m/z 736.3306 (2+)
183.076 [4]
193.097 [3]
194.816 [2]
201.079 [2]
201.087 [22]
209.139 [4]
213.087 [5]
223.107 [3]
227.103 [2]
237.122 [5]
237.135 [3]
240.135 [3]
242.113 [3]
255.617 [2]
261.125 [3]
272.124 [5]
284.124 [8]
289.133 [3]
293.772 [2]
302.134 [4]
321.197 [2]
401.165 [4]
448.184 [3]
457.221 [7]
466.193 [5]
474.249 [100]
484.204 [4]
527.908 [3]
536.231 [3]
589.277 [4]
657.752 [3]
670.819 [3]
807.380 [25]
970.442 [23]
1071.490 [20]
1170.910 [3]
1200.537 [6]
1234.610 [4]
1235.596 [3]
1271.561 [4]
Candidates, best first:
- EAAETYAFDPAMR (confidence 0.99)
PTMs: none | Molecular formula: C64H94N16O22S | Calculated monoisotopic mass: 1470.6449 Da | Intensity explained: 78% | From protein: magnesium chelatase (CT1955, H2VFJ5) | Residues: 1230-1242 | Precursor neutral mass: 1470.647 Da | Order not shown by the fragments: E1-A2, A7-F8, P10-R13
Ion assignments:
ion	m/z
y4	474.249
y5	589.277
y7	807.380
y8	970.442
y9	1071.490
y10	1200.537
y11	1271.561
b2	201.087
b3	272.124
b4	401.165
y2-NH3	289.133
y4-NH3	457.221
b2-H2O	183.076
b5-H2O	484.204
internal-DP	213.087
internal-DPA	284.124
internal-AET	302.134

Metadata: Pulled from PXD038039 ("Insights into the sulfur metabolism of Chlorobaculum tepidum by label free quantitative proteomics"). Sample: Chlorobaculum tepidum TLS. Recorded for this sample: material: whole cell lysate; time: 20 hours post incubation. Peptides were produced with trypsin as the protease. Method used for fragmentation: HCD.